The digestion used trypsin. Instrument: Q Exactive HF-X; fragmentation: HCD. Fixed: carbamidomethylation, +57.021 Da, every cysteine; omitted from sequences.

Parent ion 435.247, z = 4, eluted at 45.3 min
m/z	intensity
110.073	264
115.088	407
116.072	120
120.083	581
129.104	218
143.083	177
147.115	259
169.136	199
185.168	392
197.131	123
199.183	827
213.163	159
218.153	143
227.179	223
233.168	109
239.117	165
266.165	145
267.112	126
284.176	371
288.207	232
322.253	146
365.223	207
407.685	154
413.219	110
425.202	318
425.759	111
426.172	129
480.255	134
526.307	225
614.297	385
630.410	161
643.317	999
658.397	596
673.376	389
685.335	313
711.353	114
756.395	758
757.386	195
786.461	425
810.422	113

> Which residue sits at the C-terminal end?
The residue is lysine (K).

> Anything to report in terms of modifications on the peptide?
The answer is no.

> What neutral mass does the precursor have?
Result 1736.959 Da; calc: (m/z − 1.00728) × 4.

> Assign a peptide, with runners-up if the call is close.
- AAIRDNDPVLFLEHK | fairly high, 90%

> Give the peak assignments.
120.083: Imm-F
786.461: y6
115.088: a2
673.376: y5
284.176: y2
110.073: Imm-H
147.115: y1
526.307: y4
129.104: y1-18
143.083: b2
266.165: y2-18
413.219: y3

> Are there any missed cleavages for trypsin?
1 found, after R4.

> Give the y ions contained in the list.
y1, y2, y3, y4, y5 and y6.

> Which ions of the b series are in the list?
b2.